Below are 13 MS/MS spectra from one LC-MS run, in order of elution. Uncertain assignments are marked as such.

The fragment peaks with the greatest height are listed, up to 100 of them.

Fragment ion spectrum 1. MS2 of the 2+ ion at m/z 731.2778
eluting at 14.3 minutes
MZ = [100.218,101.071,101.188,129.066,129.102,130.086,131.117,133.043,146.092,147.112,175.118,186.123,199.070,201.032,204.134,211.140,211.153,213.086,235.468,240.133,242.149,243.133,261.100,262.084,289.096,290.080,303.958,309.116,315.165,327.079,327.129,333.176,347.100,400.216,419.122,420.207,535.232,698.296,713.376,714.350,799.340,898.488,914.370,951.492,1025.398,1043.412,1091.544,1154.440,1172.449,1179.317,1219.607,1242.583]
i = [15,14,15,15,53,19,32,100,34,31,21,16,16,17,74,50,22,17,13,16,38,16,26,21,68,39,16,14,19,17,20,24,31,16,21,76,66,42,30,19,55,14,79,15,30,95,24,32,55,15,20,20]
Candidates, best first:
1) AGC[Carbamidomethyl]EEDTYDSEGK at M+1	0.99
Mods: carbamidomethylation on C3
Molecular formula: C57H85N15O28S
Intensity explained: 66%
Observed mass: 1460.541 Da (M+1 peak)
Peak assignments:
133.04 imm(C(cam))
1043.41 y9
914.37 y8
420.21 y4
204.13 y2
289.10 b3
535.23 y5
799.34 y7
1172.45 y10
129.10 y1-H2O
698.30 y6
290.08 int(C[Carbamidomethyl]E)
1154.44 y10-H2O
347.10 int(GC[Carbamidomethyl]E)
147.11 y1
1025.40 y9-H2O
261.10 a3
333.18 y3
419.12 int(C[Carbamidomethyl]EE)
262.08 int(C[Carbamidomethyl]E-CO)
130.09 y1-NH3
315.17 y3-H2O
186.12 y2-H2O
129.07 b2
101.07 a2

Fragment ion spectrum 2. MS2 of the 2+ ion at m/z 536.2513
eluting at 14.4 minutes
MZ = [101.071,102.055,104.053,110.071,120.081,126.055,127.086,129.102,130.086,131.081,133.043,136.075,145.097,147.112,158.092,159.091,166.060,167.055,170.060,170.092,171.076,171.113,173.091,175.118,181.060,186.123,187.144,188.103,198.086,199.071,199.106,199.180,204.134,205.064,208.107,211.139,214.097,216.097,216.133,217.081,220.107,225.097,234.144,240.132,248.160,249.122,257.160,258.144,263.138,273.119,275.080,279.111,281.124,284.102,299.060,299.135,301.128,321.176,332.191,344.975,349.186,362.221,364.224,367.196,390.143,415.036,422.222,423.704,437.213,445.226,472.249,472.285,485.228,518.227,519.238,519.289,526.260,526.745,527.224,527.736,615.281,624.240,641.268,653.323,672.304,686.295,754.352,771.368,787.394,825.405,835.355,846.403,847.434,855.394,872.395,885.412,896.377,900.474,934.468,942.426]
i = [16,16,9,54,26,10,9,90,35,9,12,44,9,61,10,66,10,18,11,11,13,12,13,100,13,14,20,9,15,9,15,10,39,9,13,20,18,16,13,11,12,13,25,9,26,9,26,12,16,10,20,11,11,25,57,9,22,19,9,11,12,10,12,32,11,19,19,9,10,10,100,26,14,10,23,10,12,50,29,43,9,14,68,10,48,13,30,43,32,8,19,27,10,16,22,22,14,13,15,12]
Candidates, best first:
1) QSTINC[Carbamidomethyl]YGK at M+1	0.99
Mods: carbamidomethylation on C6
Molecular formula: C44H71N13O16S
Intensity explained: 30%
Observed mass: 1070.488 Da (M+1 peak)
Peak assignments:
129.10 y1-H2O
641.27 y5
147.11 y1
526.75 parent-H2O²⁺
136.08 imm(Y)
204.13 y2
130.09 y1-NH3
367.20 y3
754.35 y6
527.22 y4
855.39 y7
216.10 b2
101.07 a1
198.09 b2-H2O
186.12 y2-H2O
624.24 y5-NH3
686.30 b6-H2O
526.26 b5-H2O
133.04 imm(C(cam))
349.19 y3-H2O
942.43 y8
199.07 b2-NH3
299.14 b3-H2O
188.10 a2

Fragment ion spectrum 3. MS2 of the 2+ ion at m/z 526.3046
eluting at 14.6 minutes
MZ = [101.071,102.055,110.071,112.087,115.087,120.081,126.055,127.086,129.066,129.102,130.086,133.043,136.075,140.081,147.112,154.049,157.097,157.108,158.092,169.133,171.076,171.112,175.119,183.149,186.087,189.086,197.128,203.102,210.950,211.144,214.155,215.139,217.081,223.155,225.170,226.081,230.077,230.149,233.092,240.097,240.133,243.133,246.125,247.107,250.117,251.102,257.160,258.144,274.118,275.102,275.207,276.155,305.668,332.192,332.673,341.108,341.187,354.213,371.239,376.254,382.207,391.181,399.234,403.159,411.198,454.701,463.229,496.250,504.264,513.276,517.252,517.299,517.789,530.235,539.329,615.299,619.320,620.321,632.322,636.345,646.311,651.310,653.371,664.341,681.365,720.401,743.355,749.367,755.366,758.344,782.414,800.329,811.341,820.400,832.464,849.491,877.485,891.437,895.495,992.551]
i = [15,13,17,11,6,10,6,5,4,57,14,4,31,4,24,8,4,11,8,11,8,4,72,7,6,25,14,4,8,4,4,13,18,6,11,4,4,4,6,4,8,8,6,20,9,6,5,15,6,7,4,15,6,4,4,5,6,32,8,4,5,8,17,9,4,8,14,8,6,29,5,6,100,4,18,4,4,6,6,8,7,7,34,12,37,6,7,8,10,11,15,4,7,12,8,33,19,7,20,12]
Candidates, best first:
1) RLENPAPVR	0.99
Mods: none
Molecular formula: C45H78N16O13
Precursor mass error: +1.2 ppm
Intensity explained: 44%
Observed mass: 1050.595 Da
Peak assignments:
517.79 parent-NH3²⁺
175.12 y1
681.37 b6
653.37 y6
849.49 a8
354.21 y3-NH3
513.28 b4
895.50 y8
877.49 b8
539.33 y5
399.23 b3
782.41 y7
102.06 imm(E)
664.34 b6-NH3
112.09 imm(R-NH3)
157.11 y1-H2O
371.24 y3
158.09 y1-NH3
636.35 y6-NH3
496.25 b4-NH3
305.67 b5²⁺
517.30 parent-H2O²⁺
341.19 b6²⁺
382.21 b3-NH3
257.16 y2-NH3
332.67 b6-NH3²⁺

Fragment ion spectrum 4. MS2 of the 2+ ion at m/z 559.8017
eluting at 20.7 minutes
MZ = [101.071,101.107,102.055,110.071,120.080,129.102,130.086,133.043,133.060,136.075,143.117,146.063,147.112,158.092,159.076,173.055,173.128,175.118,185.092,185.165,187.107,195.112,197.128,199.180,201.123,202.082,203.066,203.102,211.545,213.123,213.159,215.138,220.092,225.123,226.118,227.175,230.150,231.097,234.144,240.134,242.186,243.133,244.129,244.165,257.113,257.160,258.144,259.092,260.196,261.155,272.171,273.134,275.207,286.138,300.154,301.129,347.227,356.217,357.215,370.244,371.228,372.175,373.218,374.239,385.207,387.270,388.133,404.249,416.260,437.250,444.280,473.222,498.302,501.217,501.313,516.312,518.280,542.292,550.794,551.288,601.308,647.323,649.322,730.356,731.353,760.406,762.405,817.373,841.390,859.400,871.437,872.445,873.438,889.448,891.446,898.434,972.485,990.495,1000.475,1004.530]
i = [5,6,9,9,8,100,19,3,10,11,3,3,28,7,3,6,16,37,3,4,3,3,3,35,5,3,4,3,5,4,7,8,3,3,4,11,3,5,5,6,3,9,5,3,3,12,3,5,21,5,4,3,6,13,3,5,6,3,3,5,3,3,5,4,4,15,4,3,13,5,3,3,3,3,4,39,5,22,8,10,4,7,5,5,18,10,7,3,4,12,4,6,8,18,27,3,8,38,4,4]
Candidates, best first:
1) KTELEEELK	0.99
Mods: none
Molecular formula: C48H83N11O19
Precursor mass error: +1.9 ppm
Intensity explained: 38%
Observed mass: 1117.589 Da
Peak assignments:
129.10 y1-H2O
990.50 y8
147.11 y1
260.20 y2
130.09 y1-NH3
889.45 y7
859.40 b7
760.41 y6
551.29 parent-NH3²⁺
102.06 imm(E)
550.79 parent-H2O²⁺
972.49 b8
647.32 y5
101.11 a1
730.36 b6
518.28 y4
213.12 b2-NH3
871.44 y7-H2O
388.13 int(EEE)
841.39 b7-H2O
230.15 b2
371.23 y3-H2O
372.18 int(ELE)
501.22 int(ELEE)
242.19 y2-H2O
473.22 int(TELE)

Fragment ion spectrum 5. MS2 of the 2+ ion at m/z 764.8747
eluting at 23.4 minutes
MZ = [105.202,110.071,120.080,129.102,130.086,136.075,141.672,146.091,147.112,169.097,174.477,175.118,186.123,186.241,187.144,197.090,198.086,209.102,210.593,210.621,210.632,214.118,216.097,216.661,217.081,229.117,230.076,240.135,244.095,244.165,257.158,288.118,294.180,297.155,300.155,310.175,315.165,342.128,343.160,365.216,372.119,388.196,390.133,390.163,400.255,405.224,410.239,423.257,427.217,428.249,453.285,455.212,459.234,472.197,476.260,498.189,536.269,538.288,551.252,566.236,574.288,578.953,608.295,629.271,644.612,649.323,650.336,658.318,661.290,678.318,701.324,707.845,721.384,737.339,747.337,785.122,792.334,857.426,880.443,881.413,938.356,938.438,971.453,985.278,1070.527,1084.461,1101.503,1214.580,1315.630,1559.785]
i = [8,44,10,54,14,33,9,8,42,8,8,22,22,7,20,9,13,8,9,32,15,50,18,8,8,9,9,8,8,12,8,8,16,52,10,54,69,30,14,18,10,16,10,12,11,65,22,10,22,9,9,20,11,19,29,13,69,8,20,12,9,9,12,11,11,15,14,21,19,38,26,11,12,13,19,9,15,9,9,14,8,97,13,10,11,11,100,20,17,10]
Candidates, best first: unassigned
Observed mass: 1527.735 Da

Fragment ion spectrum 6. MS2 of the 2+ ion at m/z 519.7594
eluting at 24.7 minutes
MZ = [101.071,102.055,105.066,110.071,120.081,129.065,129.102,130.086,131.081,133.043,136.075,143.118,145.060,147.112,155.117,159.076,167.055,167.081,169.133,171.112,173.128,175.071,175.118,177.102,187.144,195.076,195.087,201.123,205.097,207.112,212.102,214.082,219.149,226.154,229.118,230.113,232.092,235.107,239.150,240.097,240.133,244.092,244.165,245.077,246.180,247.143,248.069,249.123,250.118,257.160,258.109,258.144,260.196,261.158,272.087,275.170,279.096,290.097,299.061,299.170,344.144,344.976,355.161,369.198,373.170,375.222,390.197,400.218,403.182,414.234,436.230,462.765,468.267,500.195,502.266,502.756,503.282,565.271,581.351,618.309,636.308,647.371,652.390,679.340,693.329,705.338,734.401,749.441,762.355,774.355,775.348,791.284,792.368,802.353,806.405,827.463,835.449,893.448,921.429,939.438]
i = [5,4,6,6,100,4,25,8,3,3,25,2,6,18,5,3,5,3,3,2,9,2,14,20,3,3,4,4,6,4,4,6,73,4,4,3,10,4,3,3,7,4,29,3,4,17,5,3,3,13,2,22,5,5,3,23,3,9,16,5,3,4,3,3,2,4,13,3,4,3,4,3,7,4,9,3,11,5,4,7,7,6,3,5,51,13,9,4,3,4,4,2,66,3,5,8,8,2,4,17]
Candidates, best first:
1) SGSIGAENFR at M+1	0.90
Mods: none
Molecular formula: C43H68N14O16
Intensity explained: 27%
Observed mass: 1037.504 Da (M+1 peak)
Peak assignments:
120.08 imm(F)
693.33 y6
258.14 int(GSI)
175.12 y1
232.09 b3
636.31 y5
240.13 int(GSI-H2O)
214.08 b3-H2O
145.06 b2
806.41 y7
565.27 y4
436.23 y3
102.06 imm(E)
240.10 int(GAE-H2O)
893.45 y8
258.11 int(GAE)

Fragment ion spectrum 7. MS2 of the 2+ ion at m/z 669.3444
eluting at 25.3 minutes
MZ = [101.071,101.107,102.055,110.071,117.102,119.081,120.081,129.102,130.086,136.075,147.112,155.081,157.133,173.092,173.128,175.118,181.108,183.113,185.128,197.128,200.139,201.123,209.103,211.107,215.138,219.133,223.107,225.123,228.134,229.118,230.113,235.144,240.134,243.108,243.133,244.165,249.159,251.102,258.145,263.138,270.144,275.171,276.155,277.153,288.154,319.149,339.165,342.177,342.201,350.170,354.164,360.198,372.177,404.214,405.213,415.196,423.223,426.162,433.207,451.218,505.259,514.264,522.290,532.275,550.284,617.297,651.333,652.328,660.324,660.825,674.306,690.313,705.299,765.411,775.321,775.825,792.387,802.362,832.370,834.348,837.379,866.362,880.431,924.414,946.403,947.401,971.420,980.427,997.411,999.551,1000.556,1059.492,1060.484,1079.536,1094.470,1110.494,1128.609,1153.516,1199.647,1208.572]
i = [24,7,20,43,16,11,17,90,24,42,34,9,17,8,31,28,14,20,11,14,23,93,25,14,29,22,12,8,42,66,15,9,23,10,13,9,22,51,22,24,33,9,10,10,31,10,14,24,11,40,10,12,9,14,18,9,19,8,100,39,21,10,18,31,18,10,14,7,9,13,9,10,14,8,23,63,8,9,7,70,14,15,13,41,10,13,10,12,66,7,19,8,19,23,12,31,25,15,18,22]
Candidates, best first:
1) KEAQDLFTAGEK at M+1	0.90
Mods: none
Molecular formula: C58H93N15O21
Intensity explained: 18%
Observed mass: 1336.674 Da (M+1 peak)
Peak assignments:
129.10 y1-H2O
147.11 y1
101.07 imm(Q)
130.09 y1-NH3
240.13 b2-H2O
1079.54 y10
1208.57 y11
258.15 b2
505.26 y5
102.06 imm(E)
120.08 imm(F)
404.21 y4
880.43 y8
660.83 parent-NH3²⁺ M+1
276.16 y2
660.32 parent-NH3²⁺
765.41 y7
101.11 a1
652.33 y6

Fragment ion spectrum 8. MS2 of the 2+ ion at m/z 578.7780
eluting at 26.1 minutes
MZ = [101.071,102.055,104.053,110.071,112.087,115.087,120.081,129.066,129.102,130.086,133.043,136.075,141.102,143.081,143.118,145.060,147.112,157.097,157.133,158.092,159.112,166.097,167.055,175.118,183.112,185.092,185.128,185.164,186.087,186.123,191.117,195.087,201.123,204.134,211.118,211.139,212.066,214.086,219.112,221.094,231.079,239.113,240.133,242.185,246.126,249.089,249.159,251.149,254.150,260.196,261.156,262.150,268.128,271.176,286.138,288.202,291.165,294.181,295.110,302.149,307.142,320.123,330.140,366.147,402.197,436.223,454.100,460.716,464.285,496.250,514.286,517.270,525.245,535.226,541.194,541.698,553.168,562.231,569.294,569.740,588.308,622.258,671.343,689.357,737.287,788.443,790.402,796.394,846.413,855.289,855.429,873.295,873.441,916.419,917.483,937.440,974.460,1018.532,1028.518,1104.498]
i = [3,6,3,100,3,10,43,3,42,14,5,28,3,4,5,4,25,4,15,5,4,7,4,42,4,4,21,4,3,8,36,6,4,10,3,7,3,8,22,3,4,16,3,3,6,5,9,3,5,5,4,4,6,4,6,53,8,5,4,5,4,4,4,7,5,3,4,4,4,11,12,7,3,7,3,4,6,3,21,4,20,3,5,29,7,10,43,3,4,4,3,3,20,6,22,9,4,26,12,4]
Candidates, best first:
1) AFM[Oxidation]TTANDLR at M+1	0.99
Mods: oxidation on M3
Molecular formula: C48H78N14O17S
Intensity explained: 34%
Observed mass: 1155.541 Da (M+1 peak)
Peak assignments:
288.20 y2
790.40 y7
120.08 imm(F)
175.12 y1
191.12 a2
689.36 y6
219.11 b2
873.44 y8-CH4SO
588.31 y5
937.44 y8
517.27 y4
366.15 b3
302.15 b3-CH4SO
158.09 y1-NH3
671.34 y6-H2O
271.18 y2-NH3
104.05 imm(M)
112.09 imm(R-NH3)

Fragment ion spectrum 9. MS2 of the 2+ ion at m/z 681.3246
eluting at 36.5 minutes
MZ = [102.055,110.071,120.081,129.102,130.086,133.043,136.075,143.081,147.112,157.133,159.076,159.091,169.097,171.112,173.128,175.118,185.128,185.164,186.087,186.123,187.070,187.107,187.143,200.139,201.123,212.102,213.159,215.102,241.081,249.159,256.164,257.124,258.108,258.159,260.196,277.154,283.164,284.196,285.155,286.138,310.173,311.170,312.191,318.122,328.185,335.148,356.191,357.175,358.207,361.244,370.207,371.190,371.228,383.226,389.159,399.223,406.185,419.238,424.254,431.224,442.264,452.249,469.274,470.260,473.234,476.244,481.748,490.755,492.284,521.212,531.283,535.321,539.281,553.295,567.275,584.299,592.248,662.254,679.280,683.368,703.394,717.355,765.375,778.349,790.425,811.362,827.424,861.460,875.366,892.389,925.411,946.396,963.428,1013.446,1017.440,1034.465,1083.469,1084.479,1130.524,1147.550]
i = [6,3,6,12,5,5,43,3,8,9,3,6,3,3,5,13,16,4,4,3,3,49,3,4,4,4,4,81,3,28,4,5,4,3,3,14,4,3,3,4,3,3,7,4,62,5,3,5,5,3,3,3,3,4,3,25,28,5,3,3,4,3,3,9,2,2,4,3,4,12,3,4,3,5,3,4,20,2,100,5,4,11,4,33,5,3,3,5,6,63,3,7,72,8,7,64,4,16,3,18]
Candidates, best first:
1) YLASC[Carbamidomethyl]SADMTIK at M+2	0.65
2) something else	0.35
Observed mass: 1360.635 Da (M+2 peak)
Peak assignments:
136.08 imm(Y)
249.16 a2
1084.48 y10 M+1
277.15 b2
129.10 y1-H2O
147.11 y1
130.09 y1-NH3
133.04 imm(C(cam))
1083.47 y10
492.28 y4
765.38 y7
260.20 y2
361.24 y3
925.41 y8

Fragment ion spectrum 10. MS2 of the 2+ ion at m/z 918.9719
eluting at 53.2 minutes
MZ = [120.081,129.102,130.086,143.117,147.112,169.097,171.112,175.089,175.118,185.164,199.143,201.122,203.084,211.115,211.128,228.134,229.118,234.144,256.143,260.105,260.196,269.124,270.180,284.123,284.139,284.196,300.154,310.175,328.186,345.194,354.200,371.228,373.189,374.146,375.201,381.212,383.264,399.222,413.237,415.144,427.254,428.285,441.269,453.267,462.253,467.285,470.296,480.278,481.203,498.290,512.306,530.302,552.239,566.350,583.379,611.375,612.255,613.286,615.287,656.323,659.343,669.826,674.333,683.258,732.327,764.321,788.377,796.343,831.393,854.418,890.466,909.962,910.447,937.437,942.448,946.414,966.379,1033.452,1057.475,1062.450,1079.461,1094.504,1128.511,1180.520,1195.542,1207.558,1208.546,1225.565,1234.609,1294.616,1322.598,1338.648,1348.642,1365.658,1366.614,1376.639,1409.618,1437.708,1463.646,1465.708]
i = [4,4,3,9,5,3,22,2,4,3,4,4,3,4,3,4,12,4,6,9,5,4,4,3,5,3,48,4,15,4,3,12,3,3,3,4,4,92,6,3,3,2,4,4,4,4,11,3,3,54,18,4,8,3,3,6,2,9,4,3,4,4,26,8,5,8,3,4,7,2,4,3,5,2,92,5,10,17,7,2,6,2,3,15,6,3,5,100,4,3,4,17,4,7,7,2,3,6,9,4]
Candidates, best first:
1) AVEVVIPADPGNPDSDIK at M+1	0.99
Mods: none
Molecular formula: C80H130N20O29
Intensity explained: 69%
Observed mass: 1835.929 Da (M+1 peak)
Peak assignments:
1225.57 y12
399.22 b4
942.45 y9
498.29 b5
300.15 b3
674.33 y6
171.11 b2
1338.65 y13
328.19 int(VEV)
371.23 a4
229.12 int(VE)
470.30 a5
143.12 a2
613.29 y12²⁺
552.24 int(PADPGN)
1057.48 y10
611.38 b6
1437.71 y14
147.11 y1
1208.55 y12-NH3
260.20 y2
462.25 y4
199.14 int(VV)
381.21 b4-H2O
201.12 int(VE-CO)
669.83 y13²⁺
441.27 int(EVVI)
269.12 int(PGN)
129.10 y1-H2O
310.18 int(VEV-H2O)
1128.51 y11
583.38 a6
1207.56 y12-H2O
284.12 int(PAD)
415.14 int(PDSD)
427.25 int(VEVV)
480.28 b5-H2O
909.96 parent-NH3²⁺
788.38 y7
656.32 y6-H2O
169.10 int(PA)
481.20 int(PGNPD)
130.09 y1-NH3

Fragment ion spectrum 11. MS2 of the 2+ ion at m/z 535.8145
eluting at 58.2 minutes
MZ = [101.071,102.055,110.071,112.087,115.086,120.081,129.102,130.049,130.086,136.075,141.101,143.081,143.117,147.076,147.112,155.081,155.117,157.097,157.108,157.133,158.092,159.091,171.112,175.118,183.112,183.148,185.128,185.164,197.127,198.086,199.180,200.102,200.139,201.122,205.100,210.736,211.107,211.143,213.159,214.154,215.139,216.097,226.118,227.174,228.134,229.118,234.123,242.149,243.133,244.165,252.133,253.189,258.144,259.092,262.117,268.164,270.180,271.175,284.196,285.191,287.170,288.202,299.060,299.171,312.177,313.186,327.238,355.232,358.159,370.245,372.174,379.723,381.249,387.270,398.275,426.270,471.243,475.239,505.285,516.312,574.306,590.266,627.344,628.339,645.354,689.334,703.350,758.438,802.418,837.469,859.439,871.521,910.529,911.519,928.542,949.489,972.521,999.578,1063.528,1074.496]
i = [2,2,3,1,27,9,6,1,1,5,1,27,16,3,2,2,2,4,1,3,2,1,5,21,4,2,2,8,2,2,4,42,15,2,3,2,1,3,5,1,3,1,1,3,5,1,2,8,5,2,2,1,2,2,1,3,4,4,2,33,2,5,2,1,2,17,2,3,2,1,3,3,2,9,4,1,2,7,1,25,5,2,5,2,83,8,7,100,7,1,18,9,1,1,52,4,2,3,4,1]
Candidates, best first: unassigned
Observed mass: 1069.614 Da

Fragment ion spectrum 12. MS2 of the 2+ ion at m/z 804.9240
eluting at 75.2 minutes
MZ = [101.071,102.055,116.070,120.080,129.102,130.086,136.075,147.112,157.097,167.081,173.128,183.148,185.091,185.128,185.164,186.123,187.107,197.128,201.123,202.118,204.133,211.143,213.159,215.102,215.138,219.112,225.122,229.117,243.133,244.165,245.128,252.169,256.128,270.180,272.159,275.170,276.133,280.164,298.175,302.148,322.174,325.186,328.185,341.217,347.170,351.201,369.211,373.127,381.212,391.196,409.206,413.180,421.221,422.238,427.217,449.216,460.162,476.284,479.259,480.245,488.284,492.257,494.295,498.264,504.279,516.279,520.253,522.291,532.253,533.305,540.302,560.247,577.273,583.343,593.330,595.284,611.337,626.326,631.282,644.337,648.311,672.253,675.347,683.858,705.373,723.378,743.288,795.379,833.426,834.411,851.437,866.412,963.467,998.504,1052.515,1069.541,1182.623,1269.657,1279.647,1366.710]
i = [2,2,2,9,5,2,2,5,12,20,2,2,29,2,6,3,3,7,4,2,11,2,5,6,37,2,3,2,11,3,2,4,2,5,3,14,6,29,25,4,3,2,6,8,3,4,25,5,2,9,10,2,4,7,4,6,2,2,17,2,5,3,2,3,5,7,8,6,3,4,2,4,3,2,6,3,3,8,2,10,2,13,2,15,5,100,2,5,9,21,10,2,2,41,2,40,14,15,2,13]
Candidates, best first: no confident match
Observed mass: 1607.833 Da

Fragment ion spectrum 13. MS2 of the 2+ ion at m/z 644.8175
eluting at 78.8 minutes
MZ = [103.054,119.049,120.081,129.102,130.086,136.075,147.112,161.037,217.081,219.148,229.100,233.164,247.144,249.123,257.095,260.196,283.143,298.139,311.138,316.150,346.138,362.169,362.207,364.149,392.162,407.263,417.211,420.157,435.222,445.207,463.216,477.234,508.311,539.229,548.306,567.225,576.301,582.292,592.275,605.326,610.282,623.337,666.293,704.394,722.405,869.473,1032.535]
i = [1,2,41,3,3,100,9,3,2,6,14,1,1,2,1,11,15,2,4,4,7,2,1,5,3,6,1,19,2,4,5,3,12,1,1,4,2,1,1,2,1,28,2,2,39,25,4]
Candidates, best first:
1) C[Pyro-carbamidomethyl]IYFVDTFLK	0.75
2) something else	0.25
Observed mass: 1287.620 Da
Peak assignments:
136.08 imm(Y)
120.08 imm(F)
722.41 y6
623.34 y5
869.47 y7
420.16 b3
283.14 int(YF-CO)
229.10 a2
508.31 y4
260.20 y2
147.11 y1
346.14 int(DTF-H2O)
407.26 y3
219.15 int(FV-CO)
364.15 int(DTF)
463.22 int(FVDT)
567.23 b4
311.14 int(YF)
1032.54 y8
316.15 int(VDT)
130.09 y1-NH3
392.16 a3
129.10 y1-H2O
477.23 int(DTFL)
249.12 int(TF)
605.33 y5-H2O
298.14 int(VDT-H2O)
704.39 y6-H2O
362.17 int(FVD)
666.29 b5
217.08 int(DT)
362.21 int(TFL)
257.10 b2
247.14 int(FV)
539.23 a4

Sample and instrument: Material from Actinia fragacea was analysed. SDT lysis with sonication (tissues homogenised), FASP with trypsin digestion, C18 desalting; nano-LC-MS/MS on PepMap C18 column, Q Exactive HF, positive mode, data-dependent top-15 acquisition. Experimental condition: material: nematocysts; extract: SDT buffer protein extract, trypsin digest. Digestion: trypsin. Recorded on Q Exactive HF.